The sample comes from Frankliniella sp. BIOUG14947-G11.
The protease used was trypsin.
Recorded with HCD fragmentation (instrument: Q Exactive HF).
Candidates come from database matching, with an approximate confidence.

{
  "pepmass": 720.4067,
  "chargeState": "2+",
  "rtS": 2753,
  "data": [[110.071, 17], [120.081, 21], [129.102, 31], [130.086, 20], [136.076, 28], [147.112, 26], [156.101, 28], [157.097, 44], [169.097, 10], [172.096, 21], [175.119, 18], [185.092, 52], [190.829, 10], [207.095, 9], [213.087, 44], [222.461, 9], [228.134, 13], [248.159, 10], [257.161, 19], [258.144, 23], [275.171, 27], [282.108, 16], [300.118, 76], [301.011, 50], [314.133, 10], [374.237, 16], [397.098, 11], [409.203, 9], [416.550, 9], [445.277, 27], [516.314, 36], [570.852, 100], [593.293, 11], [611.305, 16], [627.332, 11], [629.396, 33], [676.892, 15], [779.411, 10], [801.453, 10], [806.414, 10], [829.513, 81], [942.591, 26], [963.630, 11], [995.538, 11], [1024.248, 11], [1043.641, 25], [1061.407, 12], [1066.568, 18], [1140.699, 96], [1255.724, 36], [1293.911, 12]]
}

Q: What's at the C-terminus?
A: K = lysine.

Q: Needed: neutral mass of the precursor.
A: With 1.00728 as the proton mass, (m/z − 1.00728) × 2 = 1438.799 Da.

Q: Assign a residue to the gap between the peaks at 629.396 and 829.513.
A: The distance between the peaks is 200.117, which fits the residue mass of lysine (K) with lactylation, 200.116.

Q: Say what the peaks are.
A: 129.102 (y1-H2O), 130.086 (y1-NH3), 147.112 (y1), 157.097 (a2), 185.092 (b2), 213.087 (int. PD), 228.134 (int. VQ), 257.161 (y2-H2O), 258.144 (y2-NH3), 275.171 (y2), 282.108 (b3-H2O), 300.118 (b3), 314.133 (int. DPT), 374.237 (y3), 445.277 (y4), 516.314 (y5), 570.852 (y10^2), 593.293 (b6-H2O), 611.305 (b6), 629.396 (y6), 676.892 (y12^2), 829.513 (y7), 942.591 (y8), 995.538 (b9), 1043.641 (y9), 1066.568 (b10), 1140.699 (y10), 1255.724 (y11)

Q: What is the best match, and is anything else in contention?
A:
- SPDPTIK(lac)LAAVQK (prob. 90%)

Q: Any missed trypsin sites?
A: There are none.

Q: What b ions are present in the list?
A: b2, b3, b6, b9 and b10.